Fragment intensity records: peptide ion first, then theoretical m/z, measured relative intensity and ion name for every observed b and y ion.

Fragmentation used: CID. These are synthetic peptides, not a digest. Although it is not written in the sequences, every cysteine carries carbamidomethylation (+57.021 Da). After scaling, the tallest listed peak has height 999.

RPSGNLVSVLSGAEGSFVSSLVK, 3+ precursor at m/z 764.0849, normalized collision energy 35
m=246.181 h=20 = y2
m=359.265 h=20 = y3
m=406.225 h=10 = b8++
m=446.297 h=300 = y4
m=455.759 h=40 = b9++
m=512.258 h=60 = b5
m=526.785 h=10 = y10++
m=533.329 h=200 = y5
m=555.817 h=60 = b11++
m=562.303 h=20 = y11++
m=584.328 h=40 = b12++
m=590.814 h=10 = y12++
m=619.846 h=230 = b13++
m=625.342 h=40 = b6
m=632.398 h=150 = y6
m=634.330 h=30 = y13++
m=684.367 h=440 = b14++
m=690.872 h=40 = y14++
m=712.878 h=210 = b15++
m=724.410 h=60 = b7
m=740.406 h=30 = y15++
m=779.466 h=110 = y7
m=811.442 h=40 = b8
m=829.928 h=160 = b17++
m=833.457 h=10 = y17++
m=866.498 h=130 = y8
m=879.463 h=340 = b18++
m=889.999 h=20 = y18++
m=910.510 h=80 = b9
m=923.520 h=999 = y9
m=966.495 h=80 = b20++
m=1023.595 h=180 = b10
m=1052.562 h=150 = y10
m=1072.571 h=639 = b22++
m=1110.627 h=30 = b11
m=1123.599 h=50 = y11
m=1167.648 h=10 = b12
m=1180.621 h=80 = y12
m=1267.653 h=50 = y13

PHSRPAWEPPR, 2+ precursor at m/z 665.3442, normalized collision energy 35
m=235.119 h=70 = b2
m=272.172 h=20 = y2
m=369.224 h=569 = y3
m=478.252 h=70 = b4
m=481.236 h=10 = b8++
m=504.772 h=20 = y8++
m=529.762 h=20 = b9++
m=548.288 h=50 = y9++
m=575.305 h=20 = b5
m=578.288 h=20 = b10++
m=616.818 h=90 = y10++
m=646.342 h=30 = b6
m=684.346 h=10 = y5
m=832.421 h=50 = b7
m=852.436 h=200 = y7
m=961.464 h=999 = b8
m=1058.517 h=20 = b9
m=1095.569 h=20 = y9
m=1155.569 h=40 = b10

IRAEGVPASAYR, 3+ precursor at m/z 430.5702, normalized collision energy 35
m=313.685 h=130 = b6++
m=332.674 h=999 = y6++
m=338.182 h=10 = y2
m=362.211 h=40 = b7++
m=397.730 h=60 = b8++
m=409.219 h=20 = y3
m=441.246 h=20 = b9++
m=476.764 h=10 = b10++
m=496.251 h=50 = y4
m=567.289 h=20 = y5
m=626.362 h=500 = b6
m=664.341 h=100 = y6

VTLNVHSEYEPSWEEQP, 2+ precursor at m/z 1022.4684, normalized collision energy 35
m=664.378 h=11 = b6
m=688.294 h=11 = y5
m=751.410 h=21 = b7
m=759.313 h=32 = y12++
m=771.865 h=32 = b13++
m=775.326 h=117 = y6
m=808.847 h=21 = y13++
m=836.386 h=74 = b14++
m=865.868 h=42 = y14++
m=872.378 h=319 = y7
m=880.452 h=21 = b8
m=900.907 h=106 = b15++
m=922.410 h=11 = y15++
m=964.937 h=999 = b16++
m=972.934 h=128 = y16++
m=1001.421 h=96 = y8
m=1043.516 h=85 = b9
m=1172.558 h=563 = b10
m=1269.611 h=202 = b11
m=1356.643 h=53 = b12
m=1542.722 h=85 = b13
m=1671.765 h=32 = b14
m=1800.807 h=32 = b15

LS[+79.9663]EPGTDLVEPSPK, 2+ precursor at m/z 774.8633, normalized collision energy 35
m=244.166 h=80 = y2
m=281.090 h=10 = b2
m=331.198 h=40 = y3
m=385.226 h=40 = y7++
m=410.132 h=250 = b3
m=428.250 h=669 = y4
m=442.740 h=30 = y8++
m=507.185 h=20 = b4
m=521.774 h=30 = y10++
m=557.293 h=639 = y5
m=564.207 h=30 = b5
m=570.301 h=310 = y11++
m=634.822 h=170 = y12++
m=656.361 h=140 = y6
m=665.254 h=90 = b6
m=718.321 h=180 = y13++
m=769.445 h=20 = y7
m=884.472 h=180 = y8
m=893.365 h=10 = b8
m=985.520 h=50 = y9
m=992.434 h=70 = b9
m=1042.542 h=70 = y10
m=1121.476 h=230 = b10
m=1139.594 h=999 = y11
m=1218.529 h=10 = b11
m=1268.637 h=10 = y12
m=1305.561 h=20 = b12
m=1402.614 h=60 = b13

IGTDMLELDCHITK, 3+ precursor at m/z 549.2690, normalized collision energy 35
m=171.113 h=24 = b2
m=248.160 h=24 = y2
m=329.671 h=59 = y5++
m=361.245 h=12 = y3
m=387.187 h=24 = b4
m=443.726 h=118 = y7++
m=498.303 h=12 = y4
m=508.247 h=35 = y8++
m=518.228 h=24 = b5
m=564.790 h=35 = y9++
m=630.310 h=106 = y10++
m=631.312 h=35 = b6
m=643.281 h=12 = b11++
m=658.334 h=35 = y5
m=687.823 h=106 = y11++
m=738.347 h=540 = y12++
m=750.347 h=35 = b13++
m=760.355 h=35 = b7
m=766.858 h=999 = y13++
m=773.361 h=47 = y6
m=886.445 h=24 = y7
m=1015.488 h=12 = y8

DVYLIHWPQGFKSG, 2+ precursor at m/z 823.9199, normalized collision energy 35
m=291.166 h=86 = y3
m=378.166 h=400 = b3
m=438.235 h=257 = y4
m=491.250 h=371 = b4
m=495.256 h=171 = y5
m=522.257 h=86 = y9++
m=576.795 h=57 = b9++
m=578.799 h=86 = y10++
m=604.334 h=200 = b5
m=605.306 h=171 = b10++
m=623.315 h=57 = y6
m=635.341 h=171 = y11++
m=678.840 h=143 = b11++
m=716.872 h=514 = y12++
m=720.367 h=970 = y7
m=741.393 h=571 = b6
m=742.888 h=200 = b12++
m=766.406 h=628 = y13++
m=786.404 h=485 = b13++
m=906.447 h=913 = y8
m=927.472 h=799 = b7
m=1024.525 h=86 = b8
m=1043.506 h=999 = y9
m=1152.584 h=228 = b9
m=1156.590 h=400 = y10
m=1209.605 h=400 = b10
m=1269.674 h=114 = y11
m=1356.674 h=514 = b11
m=1432.737 h=29 = y12

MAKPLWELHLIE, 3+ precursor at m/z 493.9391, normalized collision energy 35
m=148.060 h=92 = y1
m=203.085 h=23 = b2
m=261.145 h=46 = y2
m=331.180 h=34 = b3
m=364.202 h=115 = b6++
m=374.229 h=23 = y3
m=377.211 h=23 = y6++
m=428.233 h=103 = b4
m=470.250 h=80 = y7++
m=485.265 h=126 = b8++
m=511.287 h=23 = y4
m=541.317 h=34 = b5
m=553.794 h=126 = b9++
m=575.319 h=23 = y9++
m=610.336 h=712 = b10++
m=624.372 h=103 = y5
m=639.366 h=230 = y10++
m=666.878 h=999 = b11++
m=674.885 h=700 = y11++
m=727.396 h=34 = b6
m=753.414 h=80 = y6
m=856.439 h=23 = b7

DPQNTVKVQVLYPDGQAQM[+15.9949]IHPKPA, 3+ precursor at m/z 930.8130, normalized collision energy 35
m=412.255 h=312 = y4
m=455.188 h=125 = b4
m=549.314 h=125 = y5
m=555.301 h=62 = b10++
m=556.236 h=125 = b5
m=568.798 h=125 = y10++
m=597.308 h=375 = y11++
m=611.843 h=125 = b11++
m=655.305 h=250 = b6
m=662.398 h=125 = y6
m=693.375 h=187 = b12++
m=703.348 h=999 = y13++
m=784.880 h=312 = y14++
m=809.434 h=187 = y7
m=841.422 h=187 = y15++
m=882.468 h=187 = b8
m=890.956 h=125 = y16++
m=1004.520 h=125 = y18++
m=1008.530 h=250 = y9
m=1010.527 h=125 = b9
m=1065.020 h=62 = b19++
m=1068.567 h=250 = y19++
m=1109.595 h=187 = b10
m=1118.101 h=62 = y20++
m=1121.562 h=62 = b20++
m=1168.625 h=125 = y21++
m=1190.092 h=937 = b21++
m=1193.609 h=187 = y11
m=1222.679 h=312 = b11
m=1225.647 h=187 = y22++
m=1302.666 h=250 = b23++
m=1385.742 h=500 = b12
m=1405.689 h=937 = y13
m=1568.753 h=125 = y14
m=1597.822 h=125 = b14

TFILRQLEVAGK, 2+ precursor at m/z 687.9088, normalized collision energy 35
m=204.134 h=120 = y2
m=249.123 h=110 = b2
m=275.171 h=370 = y3
m=362.207 h=50 = b3
m=372.716 h=20 = y7++
m=374.240 h=390 = y4
m=380.229 h=10 = b6++
m=436.771 h=20 = b7++
m=450.767 h=10 = y8++
m=475.292 h=20 = b4
m=501.293 h=70 = b8++
m=503.282 h=200 = y5
m=507.309 h=40 = y9++
m=550.827 h=30 = b9++
m=563.851 h=180 = y10++
m=586.345 h=30 = b10++
m=614.856 h=30 = b11++
m=616.366 h=80 = y6
m=631.393 h=160 = b5
m=637.385 h=60 = y11++
m=744.425 h=80 = y7
m=759.451 h=70 = b6
m=872.535 h=310 = b7
m=900.526 h=150 = y8
m=1001.578 h=999 = b8
m=1013.610 h=150 = y9
m=1100.646 h=739 = b9
m=1126.694 h=90 = y10
m=1171.683 h=789 = b10
m=1228.705 h=370 = b11

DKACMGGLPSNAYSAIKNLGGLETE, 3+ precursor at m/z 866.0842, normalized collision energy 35
m=249.108 h=20 = y2
m=360.644 h=10 = b7++
m=378.151 h=40 = y3
m=491.235 h=20 = y4
m=537.295 h=20 = y10++
m=548.256 h=50 = y5
m=601.768 h=30 = b12++
m=605.278 h=110 = y6
m=606.237 h=40 = b5
m=616.330 h=10 = y12++
m=663.259 h=20 = b6
m=683.300 h=60 = b13++
m=697.862 h=30 = y13++
m=718.362 h=50 = y7
m=720.280 h=30 = b7
m=726.816 h=50 = b14++
m=733.380 h=30 = y14++
m=762.334 h=100 = b15++
m=790.402 h=20 = y15++
m=818.877 h=120 = b16++
m=832.405 h=100 = y8
m=833.364 h=170 = b8
m=833.918 h=120 = y16++
m=882.924 h=70 = b17++
m=930.417 h=20 = b9
m=938.986 h=10 = y18++
m=939.945 h=50 = b18++
m=960.500 h=120 = y9
m=967.497 h=10 = y19++
m=996.008 h=20 = y20++
m=996.487 h=559 = b19++
m=1017.449 h=30 = b10
m=1024.998 h=460 = b20++
m=1053.509 h=190 = b21++
m=1061.528 h=20 = y21++
m=1073.584 h=50 = y10
m=1110.051 h=999 = b22++
m=1131.492 h=20 = b11
m=1144.621 h=30 = y11
m=1174.572 h=679 = b23++
m=1177.062 h=50 = y23++
m=1202.529 h=20 = b12
m=1225.096 h=40 = b24++
m=1231.653 h=40 = y12
m=1365.593 h=20 = b13
m=1636.746 h=20 = b16